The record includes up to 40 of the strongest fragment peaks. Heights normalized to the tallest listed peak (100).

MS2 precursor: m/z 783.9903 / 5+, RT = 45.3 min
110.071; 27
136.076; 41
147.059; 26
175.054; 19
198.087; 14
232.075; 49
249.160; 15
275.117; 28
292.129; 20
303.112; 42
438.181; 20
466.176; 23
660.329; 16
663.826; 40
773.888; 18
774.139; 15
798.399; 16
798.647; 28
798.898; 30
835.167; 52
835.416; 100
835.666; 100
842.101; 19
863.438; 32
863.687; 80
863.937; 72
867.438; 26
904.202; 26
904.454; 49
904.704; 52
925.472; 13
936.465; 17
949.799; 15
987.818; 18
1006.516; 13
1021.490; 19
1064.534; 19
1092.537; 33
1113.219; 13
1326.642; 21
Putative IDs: {"ACGAYLFVDMAHIAGLVAGGQHPNPVPHADFVSSTTHK": "90%"}
Calculated mass: 3914.8985 Da
Error: +4.2 ppm
Intensity explained: 39%
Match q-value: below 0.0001
Species: Akkermansia muciniphila
Residues the ladder does not order: A1-C2, F7-A11, H12-I13, A14-H22, P23-V26, P27-H28, D30-V32, S33-K38
Marked peaks: [(110.071, "imm. H"), (136.076, "imm. Y"), (147.059, "a2"), (175.054, "b2"), (232.075, "b3"), (275.117, "a4"), (292.129, "GAY internal"), (303.112, "b4"), (438.181, "a5"), (466.176, "b5"), (660.329, "y6"), (663.826, "y12^2"), (842.101, "y25^3"), (867.438, "y16^2"), (925.472, "y27^3"), (1021.490, "y9"), (1092.537, "y10"), (1113.219, "y32^3"), (1326.642, "y12")]

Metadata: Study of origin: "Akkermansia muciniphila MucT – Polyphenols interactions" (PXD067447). This sample is of Akkermansia muciniphila ATCC BAA-835 origin. Experimental condition: strain: MucT (ATCC BAA-835); material: cells; medium: basal medium; treatment: vehicle control; time: 12 h. Digest: trypsin. The instrument in this experiment was Orbitrap Exploris 480; ions were fragmented by HCD.